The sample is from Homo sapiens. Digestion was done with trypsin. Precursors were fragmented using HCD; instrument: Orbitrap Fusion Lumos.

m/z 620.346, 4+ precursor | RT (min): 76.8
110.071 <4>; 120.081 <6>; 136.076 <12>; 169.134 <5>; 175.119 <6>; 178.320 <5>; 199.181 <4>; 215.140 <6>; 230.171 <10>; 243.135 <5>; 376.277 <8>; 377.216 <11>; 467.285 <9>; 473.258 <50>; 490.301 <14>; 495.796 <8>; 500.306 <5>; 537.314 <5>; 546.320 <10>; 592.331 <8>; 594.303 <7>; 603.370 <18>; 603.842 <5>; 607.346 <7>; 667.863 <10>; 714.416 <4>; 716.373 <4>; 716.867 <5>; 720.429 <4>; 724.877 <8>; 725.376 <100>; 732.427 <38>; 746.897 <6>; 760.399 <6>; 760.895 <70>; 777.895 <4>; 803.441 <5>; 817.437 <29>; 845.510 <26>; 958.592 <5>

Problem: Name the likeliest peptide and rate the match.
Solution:
* [TMT6plex]-SMK[TMT6plex]GAGTNEDALIEILTTR (confidence 0.99)

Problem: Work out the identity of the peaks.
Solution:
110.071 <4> none; 120.081 <6> none; 136.076 <12> none; 169.134 <5> none; 175.119 <6> y1; 178.320 <5> none; 199.181 <4> none; 215.140 <6> internal LT; 230.171 <10> tag ion; 243.135 <5> internal IE; 376.277 <8> none; 377.216 <11> y3; 467.285 <9> b5++; 473.258 <50> none; 490.301 <14> y4; 495.796 <8> b6++; 500.306 <5> none; 537.314 <5> b7-H2O++; 546.320 <10> b7++; 592.331 <8> none; 594.303 <7> none; 603.370 <18> none; 603.842 <5> none; 607.346 <7> none; 667.863 <10> b9++; 714.416 <4> y6-H2O; 716.373 <4> b10-H2O++; 716.867 <5> b10-NH3++; 720.429 <4> none; 724.877 <8> none; 725.376 <100> b10++; 732.427 <38> y6; 746.897 <6> none; 760.399 <6> none; 760.895 <70> b11++; 777.895 <4> none; 803.441 <5> none; 817.437 <29> b12++; 845.510 <26> y7; 958.592 <5> y8

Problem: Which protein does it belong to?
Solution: Annexin A3 (ANXA3, P12429), residues 102 to 120.

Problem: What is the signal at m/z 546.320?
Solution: The signal at m/z 546.320 corresponds to b7++, namely the first 7 residues (SMKGAGT), charge 2+.

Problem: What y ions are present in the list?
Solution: y1, y3, y4, y6, y7 and y8.